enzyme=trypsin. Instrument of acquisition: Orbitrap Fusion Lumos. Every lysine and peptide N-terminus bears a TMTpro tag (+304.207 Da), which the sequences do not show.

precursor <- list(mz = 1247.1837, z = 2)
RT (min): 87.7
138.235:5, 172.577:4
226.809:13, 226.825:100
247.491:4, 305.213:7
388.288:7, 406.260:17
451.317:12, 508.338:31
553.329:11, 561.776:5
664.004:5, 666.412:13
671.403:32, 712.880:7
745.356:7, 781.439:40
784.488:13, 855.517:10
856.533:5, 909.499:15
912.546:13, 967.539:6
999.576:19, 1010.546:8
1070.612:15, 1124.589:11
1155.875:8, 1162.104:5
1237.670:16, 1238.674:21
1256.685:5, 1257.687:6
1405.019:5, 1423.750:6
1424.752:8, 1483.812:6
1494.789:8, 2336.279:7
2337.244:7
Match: TFLDQTGGLWASGALYGK
P(correct): 99%
Close rivals: none
Chemical formula: C103[13C]14H179N23[15N]4O32
Precursor error: -1.3 ppm
Cleavages seen: 16 of 17
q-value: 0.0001
Order taken from the database: none
Fragment matches:
m/z 305.213: intact tag
m/z 406.260: b1
m/z 451.317: y1
m/z 508.338: y2
m/z 553.329: b2
m/z 666.412: b3
m/z 671.403: y3
m/z 781.439: b4
m/z 784.488: y4
m/z 855.517: y5
m/z 909.499: b5
m/z 912.546: y6
m/z 999.576: y7
m/z 1010.546: b6
m/z 1070.612: y8
m/z 1124.589: b8
m/z 1237.670: b9
m/z 1238.674: precursor-NH3++
m/z 1256.685: y9
m/z 1257.687: y9 isotope
m/z 1423.750: b10
m/z 1424.752: b10 isotope
m/z 1483.812: y12
m/z 1494.789: b11